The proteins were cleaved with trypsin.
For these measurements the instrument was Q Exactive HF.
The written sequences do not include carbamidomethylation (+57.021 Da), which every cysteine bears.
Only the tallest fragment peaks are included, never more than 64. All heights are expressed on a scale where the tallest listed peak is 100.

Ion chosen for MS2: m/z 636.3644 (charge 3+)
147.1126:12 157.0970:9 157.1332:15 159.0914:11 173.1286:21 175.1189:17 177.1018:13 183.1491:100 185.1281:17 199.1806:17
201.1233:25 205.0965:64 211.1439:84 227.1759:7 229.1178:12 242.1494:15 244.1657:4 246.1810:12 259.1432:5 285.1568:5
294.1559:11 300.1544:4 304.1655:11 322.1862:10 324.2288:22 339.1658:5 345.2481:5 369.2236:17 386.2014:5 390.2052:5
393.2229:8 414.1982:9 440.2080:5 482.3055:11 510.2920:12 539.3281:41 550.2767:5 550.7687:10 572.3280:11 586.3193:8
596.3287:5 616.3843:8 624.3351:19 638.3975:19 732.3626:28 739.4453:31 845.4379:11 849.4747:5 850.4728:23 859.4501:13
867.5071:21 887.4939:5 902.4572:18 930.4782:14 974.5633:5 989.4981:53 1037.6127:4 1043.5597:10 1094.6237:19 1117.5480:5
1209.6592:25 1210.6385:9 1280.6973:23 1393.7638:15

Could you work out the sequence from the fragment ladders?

The precursor m/z of 636.3644 at charge 3+ translates to a neutral mass of 1906.071 Da.

Beginning at water plus a proton (19.018), read the y ions from the C-terminus:
y1 147.1126: +128.0948 = K
y2 246.1810: +99.0684 = V
y3 345.2481: +99.0671 = V
y4 482.3055: +137.0574 = H
y5 539.3281: +57.0226 = G
y6 638.3975: +99.0694 = V
y7 739.4453: +101.0478 = T
y8 867.5071: +128.0618 = Q
y10 1037.6127: +170.1056 = a gap that may be A + V, or G + L/I (this step gives no order)
y11 1094.6237: +57.0110 = G
y12 1209.6592: +115.0355 = D
y13 1280.6973: +71.0381 = A
y14 1393.7638: +113.0665 = L/I
How far from the last y ion to MH+? 513.31 = an unresolved gap

The b-ion series, read from the N-terminus, with a start of 1.007 (one proton):
b2 205.0965: +204.0892 = a gap that may be F + G (this step gives no order)
b3 304.1655: +99.0690 = V

The complement of y 1393.7638 lies 210.16 from b 304.1655: a gap that may be L/I + P (this step gives no order)

Together the steps give <204.0892>V<210.16>LADG<170.1056>QTVGHVVK, with each open stretch written as its mass. L is written for L/I.

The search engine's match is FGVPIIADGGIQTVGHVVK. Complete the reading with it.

204.0892 = FG (calculated 204.090)
210.16 = PI (calculated 210.137)
170.1056 = GI (calculated 170.106)
Whole peptide: calculated 1906.068 Da, measured 1906.071.

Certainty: firm, 99%
Fragment assignments: 147.1126 y1, 246.1810 y2, 345.2481 y3, 173.1286 y3(2+), 482.3055 y4, 539.3281 y5, 638.3975 y6, 739.4453 y7, 867.5071 y8, 1037.6127 y10, 1094.6237 y11, 1209.6592 y12, 1280.6973 y13, 1393.7638 y14, 205.0965 b2, 304.1655 b3, 850.4728 y8-NH3, 596.3287 y12-H2O(2+), 177.1018 a2, 294.1559 internal-VGH, 300.1544 internal-IAD, 324.2288 internal-PII, 386.2014 internal-QTVG, 393.2229 internal-VGHV, 510.2920 internal-PIIAD